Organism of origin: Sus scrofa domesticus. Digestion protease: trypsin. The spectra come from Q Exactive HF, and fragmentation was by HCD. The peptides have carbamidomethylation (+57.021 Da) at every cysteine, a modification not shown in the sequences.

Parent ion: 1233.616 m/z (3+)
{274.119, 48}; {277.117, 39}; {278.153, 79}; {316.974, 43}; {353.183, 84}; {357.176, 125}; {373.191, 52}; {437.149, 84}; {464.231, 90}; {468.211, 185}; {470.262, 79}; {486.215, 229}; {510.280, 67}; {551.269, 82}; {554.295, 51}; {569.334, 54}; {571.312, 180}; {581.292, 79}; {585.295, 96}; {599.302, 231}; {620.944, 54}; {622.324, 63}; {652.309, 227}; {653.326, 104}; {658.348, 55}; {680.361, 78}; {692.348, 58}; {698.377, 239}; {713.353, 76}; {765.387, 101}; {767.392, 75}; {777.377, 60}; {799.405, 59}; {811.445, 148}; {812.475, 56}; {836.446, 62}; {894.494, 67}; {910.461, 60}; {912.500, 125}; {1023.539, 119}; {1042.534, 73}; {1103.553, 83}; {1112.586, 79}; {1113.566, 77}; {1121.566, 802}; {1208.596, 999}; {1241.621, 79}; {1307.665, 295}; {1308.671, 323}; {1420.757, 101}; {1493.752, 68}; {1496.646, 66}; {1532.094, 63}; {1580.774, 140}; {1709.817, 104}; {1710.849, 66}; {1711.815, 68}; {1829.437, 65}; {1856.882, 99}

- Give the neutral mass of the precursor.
  Neutral mass: 3697.826 Da; formula: (m/z − 1.00728) × 3.

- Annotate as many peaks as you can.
  278.153 is y2 +MK, 464.231 is y3 +W, 551.269 is y4 +S, 652.309 is y5 +T, 765.387 is y6 +I, 1121.566 is y10, 1208.596 is y11 +S, 1307.665 is y12 +V, 1420.757 is y13 +L, 1580.774 is y14 +C, 1709.817 is y15 +E, 1856.882 is y16 +F, 486.215 is b4, 599.302 is b5 +I, 698.377 is b6 +V, 811.445 is b7 +L, 912.500 is b8 +T, 1112.586 is b10 +EA, 1241.621 is b11 +E, 1103.553 is y10-H2O, 353.183 is b3-H2O, 468.211 is b4-H2O, 581.292 is b5-H2O, 680.361 is b6-H2O, 894.494 is b8-H2O, 1023.539 is b9-H2O, 1711.815 is b17-H2O, 274.119 is int CL, 277.117 is int FE, 357.176 is int IQD, 373.191 is int CLV, 437.149 is int FEC, 470.262 is int IQDI, 1308.671 is y12 iso1

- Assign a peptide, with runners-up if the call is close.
  EIQDIVLTEAESVGSSAIFECLVSPSTAITSWMK
Confidence: 0.99